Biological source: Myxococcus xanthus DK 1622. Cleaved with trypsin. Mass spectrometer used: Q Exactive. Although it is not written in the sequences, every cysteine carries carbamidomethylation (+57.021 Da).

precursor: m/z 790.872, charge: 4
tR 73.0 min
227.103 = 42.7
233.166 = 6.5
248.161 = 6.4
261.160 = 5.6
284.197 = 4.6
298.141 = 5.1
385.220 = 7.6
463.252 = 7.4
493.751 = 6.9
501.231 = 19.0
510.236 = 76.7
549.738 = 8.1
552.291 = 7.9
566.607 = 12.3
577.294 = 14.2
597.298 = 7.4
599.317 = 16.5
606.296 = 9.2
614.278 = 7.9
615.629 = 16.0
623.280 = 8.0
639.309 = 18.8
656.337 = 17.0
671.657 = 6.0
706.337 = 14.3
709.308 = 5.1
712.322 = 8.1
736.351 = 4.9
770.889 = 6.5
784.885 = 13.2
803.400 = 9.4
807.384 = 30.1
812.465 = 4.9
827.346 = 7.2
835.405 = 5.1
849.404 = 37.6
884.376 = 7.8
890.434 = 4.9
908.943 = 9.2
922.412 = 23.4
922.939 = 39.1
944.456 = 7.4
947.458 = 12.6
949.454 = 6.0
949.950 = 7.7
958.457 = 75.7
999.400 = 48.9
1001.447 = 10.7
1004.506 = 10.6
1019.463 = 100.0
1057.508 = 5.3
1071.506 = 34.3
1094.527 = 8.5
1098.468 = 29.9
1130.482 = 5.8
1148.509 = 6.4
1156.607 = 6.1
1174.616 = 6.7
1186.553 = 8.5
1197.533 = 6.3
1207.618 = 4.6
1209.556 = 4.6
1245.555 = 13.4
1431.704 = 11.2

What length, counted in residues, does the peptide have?
Its length is 29 residues.

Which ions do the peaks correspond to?
internal-PE at 227.103, internal-FL-CO at 233.166, y2 at 248.161, internal-FL at 261.160, internal-APE at 298.141, b3 at 385.220, y5 at 463.252, y10-H2O^2 at 501.231, y10^2 at 510.236, b15^3 at 566.607, y6 at 577.294, b5 at 599.317, y12-H2O^2 at 614.278, b16^3 at 615.629, y12^2 at 623.280, b17^3 at 639.309, b6 at 656.337, b18^3 at 671.657, y7 at 706.337, b14^2 at 784.885, b7 at 803.400, y8 at 807.384, b15^2 at 849.404, b8 at 890.434, y9 at 922.412, b16^2 at 922.939, b9 at 947.458, b17-H2O^2 at 949.454, b17-NH3^2 at 949.950, b17^2 at 958.457, y10-H2O at 1001.447, y10 at 1019.463, b19^2 at 1071.506, b10 at 1094.527, y11 at 1148.509, b11 at 1207.618, y12 at 1245.555, b13 at 1431.704

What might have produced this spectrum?
1. RLDVDGFSGFLSHHEFAPEPDTENSGATK - very high, 99%

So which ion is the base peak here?
That's y10 at m/z 1019.463, in other words the last 10 residues (PDTENSGATK), charge 1+.

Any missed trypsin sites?
Missed after R1; count 1.

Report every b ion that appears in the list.
b3, b5, b6, b7, b8, b9, b10, b11, b13, b14, b15, b16, b17, b18 and b19.